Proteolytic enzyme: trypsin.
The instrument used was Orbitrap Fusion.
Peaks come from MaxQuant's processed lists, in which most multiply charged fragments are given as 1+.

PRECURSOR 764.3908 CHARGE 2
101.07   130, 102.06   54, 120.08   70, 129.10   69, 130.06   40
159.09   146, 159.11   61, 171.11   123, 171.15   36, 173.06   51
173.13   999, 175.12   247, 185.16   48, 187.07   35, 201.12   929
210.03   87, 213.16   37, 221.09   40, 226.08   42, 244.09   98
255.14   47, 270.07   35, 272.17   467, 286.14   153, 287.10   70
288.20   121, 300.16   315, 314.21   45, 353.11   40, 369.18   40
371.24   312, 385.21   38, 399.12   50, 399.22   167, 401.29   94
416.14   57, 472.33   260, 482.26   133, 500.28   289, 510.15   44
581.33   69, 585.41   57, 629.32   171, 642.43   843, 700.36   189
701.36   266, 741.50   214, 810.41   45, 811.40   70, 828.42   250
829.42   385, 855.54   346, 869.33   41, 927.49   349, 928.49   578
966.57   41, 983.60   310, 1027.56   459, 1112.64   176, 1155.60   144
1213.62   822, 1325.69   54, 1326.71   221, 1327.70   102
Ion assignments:
mz,ion
101.07,imm Q
102.06,imm E
173.06,b2
175.12,y1
270.07,b3-NH3
287.10,b3
288.20,y2
399.12,b4-NH3
401.29,y3
416.14,b4
472.33,y4
585.41,y5
642.43,y6
741.50,y7
855.54,y8
869.33,b8-NH3
966.57,y9-NH3
983.60,y9
1112.64,y10
First choice: GDNEEQNVGIALLR (99%)
Molecular formula: C63H106N20O24 | Theoretical neutral mass: 1526.7689 Da | Precursor mass error: -1.2 ppm | Share of listed intensity explained: 26% | Observed mass: 1526.767 Da | Order taken from the database: G1-D2